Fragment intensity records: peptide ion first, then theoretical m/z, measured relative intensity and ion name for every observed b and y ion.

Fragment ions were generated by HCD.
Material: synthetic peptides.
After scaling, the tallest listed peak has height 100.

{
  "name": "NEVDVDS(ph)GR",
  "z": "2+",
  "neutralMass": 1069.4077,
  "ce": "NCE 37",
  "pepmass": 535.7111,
  "mass": [175.12, 232.14, 244.09, 343.16, 728.26, 827.33],
  "y": [93, 38, 100, 29, 45, 18],
  "ann": ["y(1)+", "y(2)+", "b(2)+", "b(3)+", "y(6)+", "y(7)+"]
}

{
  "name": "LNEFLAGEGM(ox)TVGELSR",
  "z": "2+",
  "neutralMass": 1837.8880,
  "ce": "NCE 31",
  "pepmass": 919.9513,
  "mass": [175.12, 228.13, 262.15, 357.18, 375.24, 504.25, 561.30, 611.79, 617.33, 660.37, 668.33, 688.37, 741.87, 745.39, 761.42, 874.43, 908.45, 965.47, 1094.51, 1151.54, 1222.57, 1335.66, 1482.73, 1611.77],
  "y": [8, 46, 12, 58, 17, 32, 44, 3, 7, 15, 2, 5, 2, 2, 18, 5, 9, 43, 16, 100, 88, 39, 12, 3],
  "ann": ["y(1)+", "b(2)+", "y(2)+", "b(3)+", "y(3)+", "b(4)+", "y(5)+", "y(12)++", "b(5)+", "y(6)+", "y(13)++", "b(6)+", "y(14)++", "b(7)+", "y(7)+", "b(8)+", "y(8)+", "y(9)+", "y(10)+", "y(11)+", "y(12)+", "y(13)+", "y(14)+", "y(15)+"]
}

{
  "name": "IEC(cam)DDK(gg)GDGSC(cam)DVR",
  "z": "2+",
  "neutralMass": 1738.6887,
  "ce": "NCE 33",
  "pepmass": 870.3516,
  "mass": [175.12, 243.13, 274.19, 403.16, 549.24, 554.25, 633.22, 636.28, 693.30, 749.29, 808.33, 813.81, 865.35, 875.36, 1107.48, 1222.51, 1337.54, 1497.57],
  "y": [17, 17, 70, 7, 6, 5, 20, 13, 51, 31, 29, 15, 100, 6, 25, 15, 20, 9],
  "ann": ["y(1)+", "b(2)+", "y(2)+", "b(3)+", "y(4)+", "y(9)++", "b(5)+", "y(5)+", "y(6)+", "y(12)++", "y(7)+", "y(13)++", "y(8)+", "b(6)+", "y(9)+", "y(10)+", "y(11)+", "y(12)+"]
}

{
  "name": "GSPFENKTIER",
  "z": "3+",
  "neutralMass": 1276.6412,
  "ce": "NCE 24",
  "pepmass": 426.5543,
  "mass": [145.06, 175.12, 259.65, 304.16, 380.72, 417.25, 445.24, 518.29, 518.77, 567.30, 760.43, 889.47],
  "y": [14, 3, 3, 5, 6, 9, 6, 11, 31, 100, 3, 5],
  "ann": ["b(2)+", "y(1)+", "y(4)++", "y(2)+", "y(6)++", "y(3)+", "y(7)++", "y(4)+", "y(8)++", "y(9)++", "y(6)+", "y(7)+"]
}

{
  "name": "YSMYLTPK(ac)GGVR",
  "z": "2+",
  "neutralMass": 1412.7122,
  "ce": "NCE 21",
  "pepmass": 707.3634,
  "mass": [175.12, 251.10, 382.14, 388.23, 516.80, 545.21, 582.32, 625.83, 655.39, 658.29, 756.44, 759.34, 869.52, 1026.50, 1032.58, 1163.62, 1250.66],
  "y": [1, 7, 14, 5, 5, 16, 25, 3, 100, 19, 87, 17, 53, 1, 34, 9, 2],
  "ann": ["y(1)+", "b(2)+", "b(3)+", "y(4)+", "y(9)++", "b(4)+", "y(10)++", "y(11)++", "y(6)+", "b(5)+", "y(7)+", "b(6)+", "y(8)+", "b(8)+", "y(9)+", "y(10)+", "y(11)+"]
}

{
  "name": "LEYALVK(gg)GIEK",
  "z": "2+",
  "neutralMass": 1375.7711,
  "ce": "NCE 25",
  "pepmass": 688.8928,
  "mass": [147.11, 243.13, 276.16, 389.24, 406.20, 446.26, 450.78, 477.23, 486.30, 567.83, 590.32, 632.35, 688.40, 689.39, 787.47, 900.55, 931.52, 971.59, 988.55, 1101.63, 1134.65, 1230.67, 1263.69],
  "y": [6, 41, 6, 2, 18, 28, 4, 19, 2, 43, 12, 10, 70, 100, 43, 37, 10, 32, 3, 4, 44, 4, 3],
  "ann": ["y(1)+", "b(2)+", "y(2)+", "y(3)+", "b(3)+", "y(4)+", "y(7)++", "b(4)+", "y(8)++", "y(9)++", "b(5)+", "y(10)++", "y(5)+", "b(6)+", "y(6)+", "y(7)+", "b(7)+", "y(8)+", "b(8)+", "b(9)+", "y(9)+", "b(10)+", "y(10)+"]
}

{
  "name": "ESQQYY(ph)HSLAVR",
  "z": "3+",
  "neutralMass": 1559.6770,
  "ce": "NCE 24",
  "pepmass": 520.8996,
  "mass": [175.12, 217.08, 274.19, 341.70, 345.22, 458.31, 463.22, 544.75, 545.34, 608.78, 672.81, 682.40, 716.32],
  "y": [2, 2, 2, 4, 9, 3, 40, 100, 6, 26, 4, 2, 8],
  "ann": ["y(1)+", "b(2)+", "y(2)+", "y(6)++", "y(3)+", "y(4)+", "y(7)++", "y(8)++", "y(5)+", "y(9)++", "y(10)++", "y(6)+", "y(11)++"]
}

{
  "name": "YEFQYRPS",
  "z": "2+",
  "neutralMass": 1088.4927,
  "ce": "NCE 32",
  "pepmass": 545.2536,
  "mass": [203.10, 293.11, 359.20, 522.27, 650.33, 797.39, 887.40, 926.44],
  "y": [11, 32, 8, 32, 31, 100, 4, 24],
  "ann": ["y(2)+", "b(2)+", "y(3)+", "y(4)+", "y(5)+", "y(6)+", "b(6)+", "y(7)+"]
}

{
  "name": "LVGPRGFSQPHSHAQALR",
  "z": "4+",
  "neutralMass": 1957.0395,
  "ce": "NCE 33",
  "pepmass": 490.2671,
  "mass": [175.12, 213.16, 288.20, 339.52, 348.20, 359.24, 391.72, 460.25, 487.30, 508.77, 558.34, 563.63, 582.64, 615.66, 616.32, 695.39, 718.36, 782.43, 814.46, 919.49, 942.52, 1016.54],
  "y": [9, 5, 1, 2, 3, 3, 5, 8, 4, 16, 10, 4, 100, 43, 23, 14, 2, 23, 2, 4, 2, 2],
  "ann": ["y(1)+", "b(2)+", "y(2)+", "y(9)+++", "y(6)++", "y(3)+", "y(7)++", "y(8)++", "y(4)+", "y(9)++", "y(5)+", "y(15)+++", "y(16)+++", "y(17)+++", "y(11)++", "y(6)+", "y(13)++", "y(7)+", "b(8)+", "y(8)+", "b(9)+", "y(9)+"]
}